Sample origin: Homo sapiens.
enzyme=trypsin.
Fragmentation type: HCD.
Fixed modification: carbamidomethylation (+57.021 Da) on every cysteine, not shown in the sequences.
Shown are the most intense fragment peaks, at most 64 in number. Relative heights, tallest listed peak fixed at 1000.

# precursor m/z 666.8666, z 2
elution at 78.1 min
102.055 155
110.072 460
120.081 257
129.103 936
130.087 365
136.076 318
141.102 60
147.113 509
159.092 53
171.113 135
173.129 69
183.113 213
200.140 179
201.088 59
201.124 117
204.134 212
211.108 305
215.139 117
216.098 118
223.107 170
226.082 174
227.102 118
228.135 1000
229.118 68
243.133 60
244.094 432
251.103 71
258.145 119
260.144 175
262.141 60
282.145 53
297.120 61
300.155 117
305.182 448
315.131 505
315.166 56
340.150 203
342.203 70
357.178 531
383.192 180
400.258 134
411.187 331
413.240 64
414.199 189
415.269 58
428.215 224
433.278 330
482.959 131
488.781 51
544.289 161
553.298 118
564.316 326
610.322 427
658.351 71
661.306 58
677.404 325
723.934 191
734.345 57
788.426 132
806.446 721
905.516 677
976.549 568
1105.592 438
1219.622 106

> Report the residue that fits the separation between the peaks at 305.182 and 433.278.
The distance between the peaks is 128.096, which fits the residue mass of lysine (K), 128.095.

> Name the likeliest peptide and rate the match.
INEAVELMKTGK
Probability: 99%

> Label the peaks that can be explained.
| m/z | ion |
|---|---|
| 102.055 | Imm-E |
| 129.103 | y1-H2O |
| 130.087 | y1-NH3 |
| 147.113 | y1 |
| 171.113 | AV internal |
| 200.140 | a2 |
| 201.088 | EA internal |
| 201.124 | VE-CO internal |
| 204.134 | y2 |
| 211.108 | b2-NH3 |
| 215.139 | EL-CO internal |
| 216.098 | NE-CO internal |
| 226.082 | NE-H2O internal |
| 228.135 | b2 |
| 229.118 | VE internal |
| 243.133 | EL internal |
| 244.094 | NE internal |
| 260.144 | MK internal |
| 282.145 | EAV-H2O internal |
| 297.120 | NEA-H2O internal |
| 300.155 | EAV internal |
| 305.182 | y3 |
| 315.131 | NEA internal |
| 340.150 | b3-NH3 |
| 342.203 | VEL internal |
| 357.178 | b3 |
| 411.187 | b4-NH3 |
| 413.240 | AVEL internal |
| 414.199 | NEAV internal |
| 415.269 | y4-H2O |
| 428.215 | b4 |
| 433.278 | y4 |
| 488.781 | y9++ |
| 544.289 | y10-H2O++ |
| 553.298 | y10++ |
| 564.316 | y5 |
| 610.322 | y11++ |
| 658.351 | precursor-NH3++ |
| 677.404 | y6 |
| 788.426 | y7-H2O |
| 806.446 | y7 |
| 905.516 | y8 |
| 976.549 | y9 |
| 1105.592 | y10 |